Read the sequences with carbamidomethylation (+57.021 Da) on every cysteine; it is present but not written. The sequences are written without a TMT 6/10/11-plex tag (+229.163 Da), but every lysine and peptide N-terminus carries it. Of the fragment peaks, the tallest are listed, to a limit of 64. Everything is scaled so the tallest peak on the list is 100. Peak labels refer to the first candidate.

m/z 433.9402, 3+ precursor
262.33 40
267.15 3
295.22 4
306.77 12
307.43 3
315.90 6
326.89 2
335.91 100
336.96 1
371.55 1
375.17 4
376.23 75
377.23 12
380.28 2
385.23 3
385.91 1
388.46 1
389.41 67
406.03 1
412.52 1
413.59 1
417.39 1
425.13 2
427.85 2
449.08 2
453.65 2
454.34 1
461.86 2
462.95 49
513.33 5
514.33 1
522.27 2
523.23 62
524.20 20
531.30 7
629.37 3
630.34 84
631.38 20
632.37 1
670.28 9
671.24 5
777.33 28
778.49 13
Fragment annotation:
y(1) +K 376.23
y(2) +F 523.23
y(2)++ 262.33
y(3) +F 670.28
y(3)++ 335.91
y(4)++ +V 385.23
b(3) +SIT 531.30
b(4) +V 630.34
b(5) +F 777.33
b(5)++ 389.41
b(6)++ +F 462.95
b(3)-H2O 513.33
b(4)-H2O++ 306.77
b(5)-H2O++ 380.28
y(1) isotope 377.23
b(3)-H2O isotope 514.33
y(2) isotope 524.20
b(4) isotope 631.38
y(3) isotope 671.24
b(5) isotope 778.49
Peptide candidates:
  SITVFFK: probable
Formula: C58[13C]8H104N10[15N]2O14
Error: -1.3 ppm
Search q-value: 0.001
Protein match: Monocarboxylate transporter 1 (SLC16A1, P53985)
Position in protein: 39-45
Measured neutral mass: 1298.799 Da
Stretches of unproven order: S1-T3

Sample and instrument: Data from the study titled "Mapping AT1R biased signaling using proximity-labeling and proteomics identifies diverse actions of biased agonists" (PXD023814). Sample organism: Homo sapiens. Recorded for this sample: material: cells (streptavidin-enriched proximity-labeled proteins); genotype: doxycycline-inducible AT1R-APEX overexpression; extract: biotin-streptavidin enrichment; method: TMT multiplexed labeling, Orbitrap. Proteins were proteolysed with trypsin. Dissociation method: CID. Expect fragment mass errors of up to 0.5 m/z.